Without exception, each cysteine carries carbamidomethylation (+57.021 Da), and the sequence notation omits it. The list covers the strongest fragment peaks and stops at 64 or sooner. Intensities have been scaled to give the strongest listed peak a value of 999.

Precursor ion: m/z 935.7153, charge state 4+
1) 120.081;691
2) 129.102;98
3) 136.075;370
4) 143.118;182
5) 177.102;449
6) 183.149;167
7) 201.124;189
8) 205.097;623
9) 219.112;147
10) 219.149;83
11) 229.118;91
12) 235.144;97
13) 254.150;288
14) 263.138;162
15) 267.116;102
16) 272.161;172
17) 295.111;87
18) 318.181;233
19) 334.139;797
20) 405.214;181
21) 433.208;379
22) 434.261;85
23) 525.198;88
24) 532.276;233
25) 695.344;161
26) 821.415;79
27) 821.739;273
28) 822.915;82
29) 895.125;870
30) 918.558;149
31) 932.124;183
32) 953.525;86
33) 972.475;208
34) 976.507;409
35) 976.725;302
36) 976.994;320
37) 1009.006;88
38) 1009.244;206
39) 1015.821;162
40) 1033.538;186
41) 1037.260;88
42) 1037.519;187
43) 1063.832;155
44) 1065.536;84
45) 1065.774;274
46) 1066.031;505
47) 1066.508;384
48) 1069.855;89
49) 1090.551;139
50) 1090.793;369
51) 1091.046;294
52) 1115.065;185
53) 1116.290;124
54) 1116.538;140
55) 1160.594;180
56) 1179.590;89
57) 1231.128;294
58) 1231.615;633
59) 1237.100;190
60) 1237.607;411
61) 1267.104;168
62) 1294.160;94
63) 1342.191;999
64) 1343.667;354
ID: GFEVVYMTEPIDEYCVQQLKEFDGKSLVSVTK picked at isotope +1, probability 0.90
Modified residues: only the fixed ones; Chemical formula: C168H260N38O54S2; Monoisotopic mass: 3737.8209 Da; Bond coverage: 12 of 31; Neutral mass: 3738.832 Da (M+1 peak); Residues the ladder does not order: G1-F2, M7-E9, P10-I11, E13-Y14, V16-D23, G24-V28, S29-K32
Labelled peaks: imm. F 120.081, y1-H2O 129.102, imm. Y 136.075, a2 177.102, internal-SL 201.124, b2 205.097, internal-EV 229.118, internal-VY-CO 235.144, internal-VY 263.138, internal-YM-CO 267.116, internal-YM 295.111, b3 334.139, a4 405.214, b4 433.208, y4 434.261, internal-YMTE 525.198, b5 532.276, b6 695.344, y23+++ 895.125, y9 918.558, y17++ 953.525, y18++ 1033.538, y27+++ 1069.855, y20++ 1179.590, y21++ 1237.100, y21++ isotope 1237.607, y23++ 1342.191

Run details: The origin of the sample is Homo sapiens. Sample conditions: material: UPS1 protein standard spike-in; dose: 100 fmol UPS1; method: Q Exactive shotgun LC-MS/MS. Proteolysis: trypsin. How were the ions fragmented? By HCD.